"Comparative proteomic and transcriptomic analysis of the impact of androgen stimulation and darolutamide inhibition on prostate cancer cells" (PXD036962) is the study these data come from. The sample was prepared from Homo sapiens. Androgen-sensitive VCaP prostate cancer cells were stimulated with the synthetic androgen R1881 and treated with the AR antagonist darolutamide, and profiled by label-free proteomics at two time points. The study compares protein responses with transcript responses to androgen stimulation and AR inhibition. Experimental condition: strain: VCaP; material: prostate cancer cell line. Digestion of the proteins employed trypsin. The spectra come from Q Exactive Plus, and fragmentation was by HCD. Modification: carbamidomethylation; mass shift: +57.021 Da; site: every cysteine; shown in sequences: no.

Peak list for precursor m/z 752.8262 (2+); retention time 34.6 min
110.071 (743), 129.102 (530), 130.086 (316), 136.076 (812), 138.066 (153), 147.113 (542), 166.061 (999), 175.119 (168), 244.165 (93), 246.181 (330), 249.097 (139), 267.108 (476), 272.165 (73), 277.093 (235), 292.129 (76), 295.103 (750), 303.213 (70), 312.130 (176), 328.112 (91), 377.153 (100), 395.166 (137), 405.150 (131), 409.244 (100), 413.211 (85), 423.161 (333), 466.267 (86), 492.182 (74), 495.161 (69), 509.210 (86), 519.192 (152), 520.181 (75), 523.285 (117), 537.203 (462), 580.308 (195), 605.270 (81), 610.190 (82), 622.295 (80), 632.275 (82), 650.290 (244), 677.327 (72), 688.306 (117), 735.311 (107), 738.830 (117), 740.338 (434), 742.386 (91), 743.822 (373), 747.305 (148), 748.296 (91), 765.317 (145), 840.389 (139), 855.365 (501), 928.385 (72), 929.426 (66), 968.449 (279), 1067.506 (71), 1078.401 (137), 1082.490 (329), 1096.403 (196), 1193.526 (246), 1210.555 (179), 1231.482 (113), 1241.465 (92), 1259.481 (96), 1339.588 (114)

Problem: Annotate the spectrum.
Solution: y1 147.113, y2 246.181, y3 409.244, y4 466.267, y5 523.285, y6 580.308, y7 740.338, y8 855.365, y9 968.449, y10 1082.490, y11 1210.555, y12 1339.588, b1 166.061, b2 295.103, b3 423.161, b4 537.203, b5 650.290, b6 765.317, b10 1096.403, b11 1259.481, y1-H2O 129.102, y1-NH3 130.086, y11-NH3 1193.526, b2-H2O 277.093, b3-H2O 405.150, b4-H2O 519.192, b4-NH3 520.181, b5-H2O 632.275, b6-H2O 747.305, b6-NH3 748.296, b10-H2O 1078.401, b11-H2O 1241.465, a1 138.066, a2 267.108, a3 395.166, a4 509.210, a5 622.295, a11 1231.482, prec-H2O^2 743.822, immonium H 110.071, immonium Y 136.076

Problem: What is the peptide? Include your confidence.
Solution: (+27.99)-HEQNIDCGGGYVK
Probability: 0.90

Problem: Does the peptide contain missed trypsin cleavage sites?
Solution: No site was missed.